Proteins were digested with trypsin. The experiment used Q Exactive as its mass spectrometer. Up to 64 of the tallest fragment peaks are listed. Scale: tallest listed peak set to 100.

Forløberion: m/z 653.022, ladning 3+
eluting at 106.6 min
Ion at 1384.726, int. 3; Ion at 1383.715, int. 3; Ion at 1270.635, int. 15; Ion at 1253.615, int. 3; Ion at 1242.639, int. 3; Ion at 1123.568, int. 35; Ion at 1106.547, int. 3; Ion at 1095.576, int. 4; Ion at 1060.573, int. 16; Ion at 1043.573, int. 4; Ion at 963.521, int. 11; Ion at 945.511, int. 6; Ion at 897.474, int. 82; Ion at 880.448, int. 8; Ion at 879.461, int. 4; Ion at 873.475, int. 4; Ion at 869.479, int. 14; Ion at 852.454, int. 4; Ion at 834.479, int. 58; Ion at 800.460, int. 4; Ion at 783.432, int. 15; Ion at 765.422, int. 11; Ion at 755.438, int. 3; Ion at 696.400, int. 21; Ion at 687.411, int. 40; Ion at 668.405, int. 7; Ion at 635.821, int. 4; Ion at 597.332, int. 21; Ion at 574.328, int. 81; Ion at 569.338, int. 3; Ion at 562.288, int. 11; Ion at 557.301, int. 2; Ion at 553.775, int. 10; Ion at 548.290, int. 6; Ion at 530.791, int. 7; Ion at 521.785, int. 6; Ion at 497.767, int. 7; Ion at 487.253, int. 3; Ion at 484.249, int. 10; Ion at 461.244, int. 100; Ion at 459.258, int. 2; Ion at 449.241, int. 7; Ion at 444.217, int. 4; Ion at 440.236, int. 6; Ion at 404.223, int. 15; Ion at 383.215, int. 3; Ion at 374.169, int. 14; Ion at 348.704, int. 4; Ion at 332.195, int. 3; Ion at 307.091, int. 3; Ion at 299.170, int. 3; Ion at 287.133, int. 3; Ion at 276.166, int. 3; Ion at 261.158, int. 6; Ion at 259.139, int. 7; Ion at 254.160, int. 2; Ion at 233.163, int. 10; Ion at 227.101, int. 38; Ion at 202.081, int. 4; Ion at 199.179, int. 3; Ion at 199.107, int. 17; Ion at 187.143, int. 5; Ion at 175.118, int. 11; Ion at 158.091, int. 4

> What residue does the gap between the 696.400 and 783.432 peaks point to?
They sit 87.032 apart, and that matches serine (S) (residue mass 87.032).

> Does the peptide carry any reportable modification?
No, none.

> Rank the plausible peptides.
RPTELVSNPEFILGGATR
Conf.: firm

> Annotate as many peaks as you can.
158.091,y1-NH3+
175.118,y1+
199.107,internal PT
202.081,internal SN
227.101,internal PE
233.163,internal FI-CO
254.160,b2+
259.139,y2-NH3+
261.158,internal FI
276.166,y2+
287.133,internal GGAT
299.170,b5++
348.704,b6++
374.169,internal PEF
383.215,b7-H2O++
404.223,y4+
440.236,b8-H2O++
444.217,y5-NH3+
449.241,b8++
461.244,y5+
484.249,b4+
487.253,internal PEFI
497.767,b9++
521.785,y10-H2O++
530.791,y10++
553.775,b10-NH3++
557.301,y6-NH3+
562.288,b10++
569.338,a5+
574.328,y6+
597.332,b5+
635.821,b11++
668.405,a6+
687.411,y7+
696.400,b6+
755.438,a7+
765.422,b7-H2O+
783.432,b7+
834.479,y8+
852.454,y16++
869.479,a8+
879.461,b8-H2O+
880.448,b8-NH3+
897.474,b8+
945.511,y9-H2O+
963.521,y9+
1060.573,y10+
1095.576,a10+
1106.547,b10-NH3+
1123.568,b10+
1242.639,a11+
1253.615,b11-NH3+
1270.635,b11+
1383.715,b12+
1384.726,b12+ isotope

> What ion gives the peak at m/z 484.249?
m/z 484.249 is labelled b4+, which refers to the first 4 residues (RPTE), charge 1+.